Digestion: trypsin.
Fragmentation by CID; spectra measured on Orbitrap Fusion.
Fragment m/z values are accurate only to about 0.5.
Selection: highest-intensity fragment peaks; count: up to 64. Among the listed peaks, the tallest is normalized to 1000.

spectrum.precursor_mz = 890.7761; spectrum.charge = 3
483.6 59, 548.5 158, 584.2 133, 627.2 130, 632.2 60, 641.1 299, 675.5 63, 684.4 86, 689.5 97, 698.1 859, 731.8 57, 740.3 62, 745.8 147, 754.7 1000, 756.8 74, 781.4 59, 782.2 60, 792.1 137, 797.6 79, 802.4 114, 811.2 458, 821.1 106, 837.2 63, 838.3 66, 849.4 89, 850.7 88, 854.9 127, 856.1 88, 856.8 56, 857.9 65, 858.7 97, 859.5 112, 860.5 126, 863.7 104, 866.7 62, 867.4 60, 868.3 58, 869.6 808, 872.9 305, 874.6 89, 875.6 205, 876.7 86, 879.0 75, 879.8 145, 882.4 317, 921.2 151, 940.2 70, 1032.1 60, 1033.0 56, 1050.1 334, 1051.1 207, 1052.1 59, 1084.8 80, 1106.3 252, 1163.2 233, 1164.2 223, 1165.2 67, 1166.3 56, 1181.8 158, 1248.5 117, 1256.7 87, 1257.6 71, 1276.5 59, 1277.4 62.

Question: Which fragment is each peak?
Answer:
  632.2 y5
  792.1 y6 +C(cam)
  921.2 y7 +E
  1050.1 y8 +E
  1163.2 y9 +I
  1276.5 y10 +L
  837.2 b3 +(tmt)-K(tmt)YS
  483.6 b4++ +E
  698.1 b8++
  754.7 b9++ +L
  811.2 b10++ +I
  875.6 b11++ +E
  1084.8 b14++ +EC(cam)E
  1248.5 b17++ +QAE
  1051.1 y8 isotope

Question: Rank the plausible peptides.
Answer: (tmt)-K(tmt)YSEEANNLIEEC(cam)EQAER
ID confidence: confident